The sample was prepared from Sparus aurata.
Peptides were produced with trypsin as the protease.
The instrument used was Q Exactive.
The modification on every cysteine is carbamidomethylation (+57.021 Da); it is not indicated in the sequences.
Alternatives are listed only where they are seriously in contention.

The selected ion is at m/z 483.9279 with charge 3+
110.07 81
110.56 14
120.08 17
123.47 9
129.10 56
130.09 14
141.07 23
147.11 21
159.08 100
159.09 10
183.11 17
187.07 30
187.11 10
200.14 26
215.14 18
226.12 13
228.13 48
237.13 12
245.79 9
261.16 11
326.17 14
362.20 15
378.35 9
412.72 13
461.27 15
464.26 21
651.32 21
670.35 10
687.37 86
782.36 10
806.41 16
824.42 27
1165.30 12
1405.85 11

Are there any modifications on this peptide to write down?
No modifications to list.

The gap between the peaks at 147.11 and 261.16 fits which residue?
Gap of 114.05 observed, consistent with residue mass 114.04 for asparagine (N).

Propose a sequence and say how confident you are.
DALNLVHPEVTNK
Confidence: 0.99
Other candidates: nothing close

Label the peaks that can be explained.
110.07: immonium H | 129.10: y1-H2O | 130.09: y1-NH3 | 147.11: y1 | 159.08: a2 | 187.07: b2 | 200.14: int LN-CO | 228.13: int LN | 237.13: int VH | 261.16: y2 | 326.17: int PEV | 362.20: y3 | 412.72: y7^2+ | 461.27: y4 | 464.26: int NLVH | 687.37: y6 | 806.41: y7-H2O | 824.42: y7